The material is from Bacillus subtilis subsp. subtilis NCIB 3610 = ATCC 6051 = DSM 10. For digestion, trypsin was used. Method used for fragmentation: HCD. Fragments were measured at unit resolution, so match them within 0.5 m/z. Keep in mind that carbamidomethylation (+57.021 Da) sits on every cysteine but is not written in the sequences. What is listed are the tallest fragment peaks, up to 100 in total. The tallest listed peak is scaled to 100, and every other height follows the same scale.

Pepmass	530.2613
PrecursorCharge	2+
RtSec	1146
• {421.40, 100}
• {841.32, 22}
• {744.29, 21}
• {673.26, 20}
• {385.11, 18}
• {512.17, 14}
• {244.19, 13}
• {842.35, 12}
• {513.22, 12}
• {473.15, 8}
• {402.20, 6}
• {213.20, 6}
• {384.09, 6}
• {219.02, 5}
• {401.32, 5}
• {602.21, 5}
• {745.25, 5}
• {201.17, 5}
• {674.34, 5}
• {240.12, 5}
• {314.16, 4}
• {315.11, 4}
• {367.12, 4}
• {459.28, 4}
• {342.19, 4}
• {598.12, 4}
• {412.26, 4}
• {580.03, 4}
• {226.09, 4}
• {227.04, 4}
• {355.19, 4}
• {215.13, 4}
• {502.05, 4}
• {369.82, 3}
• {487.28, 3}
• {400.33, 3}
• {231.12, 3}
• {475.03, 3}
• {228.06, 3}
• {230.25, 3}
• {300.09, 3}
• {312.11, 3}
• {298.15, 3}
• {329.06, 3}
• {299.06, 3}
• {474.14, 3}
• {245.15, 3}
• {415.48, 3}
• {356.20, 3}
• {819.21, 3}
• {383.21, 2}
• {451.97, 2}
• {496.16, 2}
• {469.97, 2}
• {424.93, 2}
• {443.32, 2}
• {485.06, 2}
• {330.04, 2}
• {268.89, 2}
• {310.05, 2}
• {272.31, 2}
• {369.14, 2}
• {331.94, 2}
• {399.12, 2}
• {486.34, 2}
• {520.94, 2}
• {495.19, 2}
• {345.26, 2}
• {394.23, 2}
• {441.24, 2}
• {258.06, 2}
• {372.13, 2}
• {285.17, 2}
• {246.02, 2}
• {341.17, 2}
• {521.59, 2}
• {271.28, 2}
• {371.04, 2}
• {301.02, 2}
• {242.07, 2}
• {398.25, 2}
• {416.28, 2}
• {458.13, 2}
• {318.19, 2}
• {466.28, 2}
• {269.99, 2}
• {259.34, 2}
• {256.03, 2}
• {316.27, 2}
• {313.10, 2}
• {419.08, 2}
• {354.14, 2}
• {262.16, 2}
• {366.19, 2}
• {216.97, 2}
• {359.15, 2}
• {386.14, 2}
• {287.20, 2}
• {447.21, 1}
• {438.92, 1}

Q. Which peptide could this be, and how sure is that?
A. SMPAAETQPK
Certainty: secure, 99%

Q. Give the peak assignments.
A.
244.19	y2
473.15	y4
602.21	y5
673.26	y6
744.29	y7
841.32	y8
421.40	y8^2+
219.02	b2
226.09	y2-H2O
369.14	b4-H2O
474.14	y4 iso1
674.34	y6 iso1
745.25	y7 iso1
842.35	y8 iso1

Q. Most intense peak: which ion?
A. m/z 421.40 corresponds to y8^2+, i.e. the last 8 residues (PAAETQPK), charge 2+.

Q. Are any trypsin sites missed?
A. There are none.